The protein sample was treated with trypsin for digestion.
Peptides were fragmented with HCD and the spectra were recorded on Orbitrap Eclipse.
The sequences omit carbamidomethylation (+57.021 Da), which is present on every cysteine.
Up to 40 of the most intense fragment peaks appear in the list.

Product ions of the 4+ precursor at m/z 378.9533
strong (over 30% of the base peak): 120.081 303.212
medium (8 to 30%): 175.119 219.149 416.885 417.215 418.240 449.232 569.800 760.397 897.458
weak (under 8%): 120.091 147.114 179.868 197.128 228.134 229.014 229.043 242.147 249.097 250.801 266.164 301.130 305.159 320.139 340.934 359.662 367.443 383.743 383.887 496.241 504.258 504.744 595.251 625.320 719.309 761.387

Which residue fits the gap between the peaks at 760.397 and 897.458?
Subtraction gives 137.061, which matches the residue mass of histidine (H) (137.059).

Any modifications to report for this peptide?
No, none to report.

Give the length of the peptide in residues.
A total of 12 residues.

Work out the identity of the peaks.
y1 (175.119), y2 (303.212), y3 (418.240), y4++ (266.164), y6 (760.397), y7 (897.458), y7++ (449.232), y9++ (569.800), y8-H2O++ (504.258), y8-NH3++ (504.744), y10-NH3++ (625.320), a2 (219.149), internal VQ (228.134), F immonium (120.081)

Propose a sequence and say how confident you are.
FVQLQHNDIDKR (confident)

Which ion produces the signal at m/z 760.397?
Ion: y6. m/z: 760.397. Corresponds to the last 6 residues (NDIDKR), charge 1+.

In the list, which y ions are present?
y1, y2, y3, y4, y6, y7 and y9.

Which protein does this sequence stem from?
Cytoplasmic polyadenylation element-binding protein 3 (CPEB3, Q8NE35), residues 612 to 623.